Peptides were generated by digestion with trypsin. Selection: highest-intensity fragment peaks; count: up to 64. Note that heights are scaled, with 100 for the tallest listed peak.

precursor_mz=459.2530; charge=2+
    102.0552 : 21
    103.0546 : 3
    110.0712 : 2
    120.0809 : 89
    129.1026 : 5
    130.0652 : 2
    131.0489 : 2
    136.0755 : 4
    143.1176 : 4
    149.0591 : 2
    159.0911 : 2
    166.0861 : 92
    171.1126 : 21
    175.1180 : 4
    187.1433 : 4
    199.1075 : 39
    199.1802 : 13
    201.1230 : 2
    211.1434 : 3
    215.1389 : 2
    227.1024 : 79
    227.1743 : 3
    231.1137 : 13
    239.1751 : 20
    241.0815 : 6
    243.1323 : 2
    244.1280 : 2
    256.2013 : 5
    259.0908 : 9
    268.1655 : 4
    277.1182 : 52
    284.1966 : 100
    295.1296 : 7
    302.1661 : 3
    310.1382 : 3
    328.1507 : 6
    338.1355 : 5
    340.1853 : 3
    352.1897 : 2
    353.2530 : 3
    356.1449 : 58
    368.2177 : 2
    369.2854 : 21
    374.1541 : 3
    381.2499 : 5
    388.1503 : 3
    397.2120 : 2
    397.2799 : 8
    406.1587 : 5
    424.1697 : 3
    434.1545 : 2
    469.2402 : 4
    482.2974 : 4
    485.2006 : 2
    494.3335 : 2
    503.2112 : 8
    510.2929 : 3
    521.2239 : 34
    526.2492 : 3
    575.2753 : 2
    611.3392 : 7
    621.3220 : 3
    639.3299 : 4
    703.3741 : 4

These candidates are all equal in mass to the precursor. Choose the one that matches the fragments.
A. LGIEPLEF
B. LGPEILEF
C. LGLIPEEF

Answer: C
Count the b and y ions that match: 5 for A, 6 for B and 8 for C.

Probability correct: 0.99
Assignments: 166.0861 is y1, 295.1296 is y2, 424.1697 is y3, 521.2239 is y4, 171.1126 is b2, 284.1966 is b3, 397.2799 is b4, 494.3335 is b5, 277.1182 is y2-H2O, 406.1587 is y3-H2O, 503.2112 is y4-H2O, 143.1176 is a2, 256.2013 is a3, 369.2854 is a4, 199.1075 is internal PE-CO, 199.1802 is internal LI-CO, 211.1434 is internal IP, 227.1024 is internal PE, 227.1743 is internal LI, 241.0815 is internal EE-H2O, 259.0908 is internal EE, 338.1355 is internal PEE-H2O, 340.1853 is internal IPE, 356.1449 is internal PEE, 381.2499 is internal GLIP, 102.0552 is imm E, 120.0809 is imm F